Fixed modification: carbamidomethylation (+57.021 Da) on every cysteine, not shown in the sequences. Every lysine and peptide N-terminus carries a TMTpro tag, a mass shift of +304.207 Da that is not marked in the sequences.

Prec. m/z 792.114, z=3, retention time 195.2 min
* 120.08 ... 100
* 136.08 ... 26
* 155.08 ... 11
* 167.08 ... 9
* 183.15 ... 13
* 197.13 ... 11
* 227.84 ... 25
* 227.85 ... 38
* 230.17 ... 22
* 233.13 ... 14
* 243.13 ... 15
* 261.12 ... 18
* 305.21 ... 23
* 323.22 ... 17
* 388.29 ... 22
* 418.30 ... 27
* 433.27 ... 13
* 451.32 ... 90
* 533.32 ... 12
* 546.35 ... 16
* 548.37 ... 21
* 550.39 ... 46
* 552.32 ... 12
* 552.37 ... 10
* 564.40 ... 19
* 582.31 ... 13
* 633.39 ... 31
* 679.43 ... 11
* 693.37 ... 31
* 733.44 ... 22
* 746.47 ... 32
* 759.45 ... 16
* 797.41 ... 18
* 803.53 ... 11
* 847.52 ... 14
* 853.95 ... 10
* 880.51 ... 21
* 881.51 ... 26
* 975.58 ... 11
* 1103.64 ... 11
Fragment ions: y1 = 451.32, y2 = 550.39, b1 = 418.30, b3 = 633.39, b4 = 746.47, b5 = 847.52, b6 = 975.58, b7 = 1103.64, y5-H3PO4 = 803.53, precursor-H3PO4^3+ = 759.45, tag ion = 305.21
Matches:
* ITNLTQQLEQAS(+79.97)IVK - almost certain
PTMs: phosphorylation on S12; Formula: C89[13C]14H179N22[15N]4O34P; Calculated monoisotopic mass: 2373.3166 Da; Matched intensity: 34%; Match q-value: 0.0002; From protein: Desmoplakin (DSP, P15924); Precursor neutral mass: 2373.320 Da

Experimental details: Organism(s): Homo sapiens. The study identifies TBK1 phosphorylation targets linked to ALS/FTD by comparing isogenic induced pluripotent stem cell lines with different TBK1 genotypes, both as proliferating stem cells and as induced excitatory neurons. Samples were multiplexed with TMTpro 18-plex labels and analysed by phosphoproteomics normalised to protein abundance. Conditions of this sample: method: TMTpro 18-plex, Orbitrap HCD MS2. Proteolytic enzyme: trypsin. Which fragmentation method? HCD.